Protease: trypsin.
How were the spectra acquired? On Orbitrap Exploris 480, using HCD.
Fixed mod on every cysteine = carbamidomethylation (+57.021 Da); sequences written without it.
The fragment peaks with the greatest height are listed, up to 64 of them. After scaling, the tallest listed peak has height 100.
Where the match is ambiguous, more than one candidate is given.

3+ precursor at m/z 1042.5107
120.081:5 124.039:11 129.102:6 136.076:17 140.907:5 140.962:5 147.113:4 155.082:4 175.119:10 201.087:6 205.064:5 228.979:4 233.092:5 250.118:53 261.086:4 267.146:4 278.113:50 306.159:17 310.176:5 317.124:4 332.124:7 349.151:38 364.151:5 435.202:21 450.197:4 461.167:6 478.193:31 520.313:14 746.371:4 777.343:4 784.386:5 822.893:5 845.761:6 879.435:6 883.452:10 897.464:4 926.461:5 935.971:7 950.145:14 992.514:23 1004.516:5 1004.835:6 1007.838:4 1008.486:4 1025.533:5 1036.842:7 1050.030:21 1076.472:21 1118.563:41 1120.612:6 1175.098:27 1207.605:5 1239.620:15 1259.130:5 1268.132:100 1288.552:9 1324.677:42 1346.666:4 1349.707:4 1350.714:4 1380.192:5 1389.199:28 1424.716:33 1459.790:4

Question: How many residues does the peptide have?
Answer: 26 amino acid residues.

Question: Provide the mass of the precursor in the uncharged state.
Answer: The neutral mass is 3124.510 Da, from (m/z − 1.00728) × 3.

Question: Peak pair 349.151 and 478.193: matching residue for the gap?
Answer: The spacing of 129.042 matches glutamate (E), whose residue mass is 129.043.

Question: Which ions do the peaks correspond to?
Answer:
y1+ 175.119
y2+ 306.159
y3+ 435.202
y8+ 1076.472
y10+ 1288.552
y13++ 822.893
y14++ 879.435
y15++ 935.971
y16++ 992.514
y17++ 1050.030
y18++ 1118.563
y19++ 1175.098
y20++ 1239.620
y21++ 1268.132
y22++ 1324.677
y23++ 1389.199
y23+++ 926.461
y24++ 1424.716
y24+++ 950.145
b2+ 278.113
b3+ 349.151
b4+ 478.193
b7+ 777.343
b18++ 1025.533
y21-H2O++ 1259.130
y23-H2O++ 1380.192
b2-NH3+ 261.086
b3-NH3+ 332.124
b4-NH3+ 461.167
a2+ 250.118
a4+ 450.197
precursor-NH3+++ 1036.842
AE internal 201.087
YAE internal 364.151
immonium Y 136.076

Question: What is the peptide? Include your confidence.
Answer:
- NYAEIGELHDILLLSRPDYTVYDEMR - near certain